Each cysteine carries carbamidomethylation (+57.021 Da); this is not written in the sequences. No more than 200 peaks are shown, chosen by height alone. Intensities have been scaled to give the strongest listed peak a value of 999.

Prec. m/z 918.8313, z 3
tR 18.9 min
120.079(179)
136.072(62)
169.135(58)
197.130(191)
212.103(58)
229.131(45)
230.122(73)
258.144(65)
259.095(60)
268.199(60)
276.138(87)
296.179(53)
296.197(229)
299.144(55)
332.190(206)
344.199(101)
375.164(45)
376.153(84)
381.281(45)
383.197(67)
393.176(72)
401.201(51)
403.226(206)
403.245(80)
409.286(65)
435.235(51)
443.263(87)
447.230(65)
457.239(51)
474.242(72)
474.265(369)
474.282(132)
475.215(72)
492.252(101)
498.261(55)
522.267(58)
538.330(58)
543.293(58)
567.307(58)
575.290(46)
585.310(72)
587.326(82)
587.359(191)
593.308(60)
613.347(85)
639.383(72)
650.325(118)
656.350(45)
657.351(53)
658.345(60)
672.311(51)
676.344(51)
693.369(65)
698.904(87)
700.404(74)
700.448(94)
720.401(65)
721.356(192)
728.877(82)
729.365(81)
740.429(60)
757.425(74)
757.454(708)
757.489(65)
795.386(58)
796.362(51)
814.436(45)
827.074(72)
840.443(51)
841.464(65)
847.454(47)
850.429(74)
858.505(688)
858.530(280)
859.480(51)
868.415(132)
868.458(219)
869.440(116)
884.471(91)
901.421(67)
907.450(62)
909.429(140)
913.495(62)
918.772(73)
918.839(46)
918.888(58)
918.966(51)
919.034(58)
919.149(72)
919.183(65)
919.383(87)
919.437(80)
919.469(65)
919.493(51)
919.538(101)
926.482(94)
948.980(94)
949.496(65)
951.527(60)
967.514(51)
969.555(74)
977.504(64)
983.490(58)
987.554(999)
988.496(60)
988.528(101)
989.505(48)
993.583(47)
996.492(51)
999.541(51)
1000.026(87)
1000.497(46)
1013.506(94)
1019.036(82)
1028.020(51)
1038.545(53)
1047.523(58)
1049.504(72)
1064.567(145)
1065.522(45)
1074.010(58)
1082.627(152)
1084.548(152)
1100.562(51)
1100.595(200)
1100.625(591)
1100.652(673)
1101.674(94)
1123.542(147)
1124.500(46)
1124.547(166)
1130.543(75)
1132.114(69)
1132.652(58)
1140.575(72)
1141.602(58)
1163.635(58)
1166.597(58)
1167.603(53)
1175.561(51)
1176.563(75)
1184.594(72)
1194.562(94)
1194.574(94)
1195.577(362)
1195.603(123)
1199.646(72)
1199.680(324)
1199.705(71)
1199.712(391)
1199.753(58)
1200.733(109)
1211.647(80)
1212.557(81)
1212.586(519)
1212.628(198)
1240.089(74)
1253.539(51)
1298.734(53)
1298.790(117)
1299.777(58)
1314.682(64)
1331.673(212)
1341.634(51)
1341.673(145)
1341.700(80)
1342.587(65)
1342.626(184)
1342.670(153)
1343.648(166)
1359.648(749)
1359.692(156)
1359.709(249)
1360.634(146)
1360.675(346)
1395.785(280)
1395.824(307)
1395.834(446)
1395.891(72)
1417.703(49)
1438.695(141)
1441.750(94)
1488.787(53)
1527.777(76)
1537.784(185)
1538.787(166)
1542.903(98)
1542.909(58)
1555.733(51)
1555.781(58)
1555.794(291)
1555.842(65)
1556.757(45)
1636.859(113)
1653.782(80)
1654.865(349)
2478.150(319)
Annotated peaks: [(332.190, "y3 +GQK"), (403.226, "y4 +A"), (474.265, "y5 +A"), (587.359, "y6 +I"), (700.448, "y7 +I"), (757.454, "y8 +G"), (858.505, "y9 +T"), (987.554, "y10 +E"), (1100.625, "y11 +I"), (1199.712, "y12 +V"), (1298.790, "y13 +V"), (1395.824, "y14 +P"), (1542.903, "y15 +F"), (1132.114, "y23 2+"), (393.176, "b3 +QTY"), (492.252, "b4 +V"), (676.344, "b6 +PS"), (926.482, "b8 +HL"), (1013.506, "b9 +S"), (1084.548, "b10 +A"), (1212.586, "b12 +GA"), (1359.648, "b13 +F"), (728.877, "b14 2+ +P"), (1555.794, "b15 +V"), (1654.865, "b16 +V"), (884.471, "b17 2+ +I"), (948.980, "b18 2+ +E"), (999.541, "b19 2+ +T"), (1028.020, "b20 2+ +G"), (258.144, "y2-NH3"), (457.239, "y5-NH3"), (740.429, "y8-NH3"), (841.464, "y9-NH3"), (969.555, "y10-H2O"), (1082.627, "y11-H2O"), (212.103, "b2-H2O"), (375.164, "b3-H2O"), (376.153, "b3-NH3"), (474.242, "b4-H2O"), (475.215, "b4-NH3"), (795.386, "b7-H2O"), (796.362, "b7-NH3"), (909.429, "b8-NH3"), (996.492, "b9-NH3"), (498.261, "b9-H2O 2+"), (1123.542, "b11-H2O"), (1124.547, "b11-NH3"), (1194.574, "b12-H2O"), (1195.577, "b12-NH3"), (1341.673, "b13-H2O"), (1342.626, "b13-NH3"), (1438.695, "b14-H2O"), (1537.784, "b15-H2O"), (1636.859, "b16-H2O"), (1019.036, "b20-H2O 2+"), (1331.673, "a13"), (918.839, "prec 3+"), (169.135, "int. VP-CO"), (197.130, "int. VP"), (296.197, "int. PVV"), (344.199, "int. FPV"), (435.235, "int. PSHL"), (443.263, "int. FPVV"), (522.267, "int. PSHLS"), (593.308, "int. PSHLSA"), (120.079, "Imm-F"), (1538.787, "b15-H2O isotope")]
Peptide call: QTYVPSHLSAGAFPVVIETGIIAAGQK
Reliability: firm
Chemical formula: C126H200N32O37
Precursor mass error: -1.1 ppm
Precursor neutral mass: 2753.472 Da

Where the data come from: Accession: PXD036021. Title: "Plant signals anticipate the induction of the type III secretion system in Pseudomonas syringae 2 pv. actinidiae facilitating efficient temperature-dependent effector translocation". In terms of species, the sample is from Pseudomonas syringae. Experimental condition: material: culture supernatant (secretome); medium: hrp-inducing minimal medium (HIM). Peptides were produced with trypsin as the protease. MS/MS acquired on TripleTOF 5600.